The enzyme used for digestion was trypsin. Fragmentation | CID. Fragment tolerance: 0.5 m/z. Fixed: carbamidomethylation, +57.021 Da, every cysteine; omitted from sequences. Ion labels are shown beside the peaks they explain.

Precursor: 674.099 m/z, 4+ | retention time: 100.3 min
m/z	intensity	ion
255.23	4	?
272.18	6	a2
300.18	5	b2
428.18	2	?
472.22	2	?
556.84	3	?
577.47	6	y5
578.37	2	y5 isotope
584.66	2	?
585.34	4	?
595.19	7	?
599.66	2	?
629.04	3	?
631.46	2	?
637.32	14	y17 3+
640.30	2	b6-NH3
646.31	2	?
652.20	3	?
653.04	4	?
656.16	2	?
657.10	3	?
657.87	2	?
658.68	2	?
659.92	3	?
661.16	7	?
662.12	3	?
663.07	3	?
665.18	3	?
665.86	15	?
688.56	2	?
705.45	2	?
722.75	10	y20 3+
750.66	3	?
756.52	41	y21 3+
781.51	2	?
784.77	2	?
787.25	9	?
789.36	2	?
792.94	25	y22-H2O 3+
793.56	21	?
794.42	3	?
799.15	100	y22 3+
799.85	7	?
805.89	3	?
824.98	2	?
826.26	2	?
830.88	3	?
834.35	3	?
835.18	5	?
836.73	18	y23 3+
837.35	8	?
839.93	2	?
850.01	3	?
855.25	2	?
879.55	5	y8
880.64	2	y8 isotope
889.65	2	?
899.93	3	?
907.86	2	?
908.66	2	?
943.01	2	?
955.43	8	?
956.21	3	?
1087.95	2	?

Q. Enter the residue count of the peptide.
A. Number of residues: 24.

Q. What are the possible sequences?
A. WLQTGAKPSDTVRNLFSSQGIMEK
Probability correct: 99%

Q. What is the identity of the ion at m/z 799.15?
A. The peak at m/z 799.15 comes from y22 3+, that is, the last 22 residues (QTGAKPSDTVRNLFSSQGIMEK), charge 3+.

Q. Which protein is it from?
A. Small ribosomal subunit protein bS16 (rpsP, P21474), residues 59 to 82.

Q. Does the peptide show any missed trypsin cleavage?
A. 1 missed: after R13.

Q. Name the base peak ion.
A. It is y22 3+ at m/z 799.15: the last 22 residues (QTGAKPSDTVRNLFSSQGIMEK), charge 3+.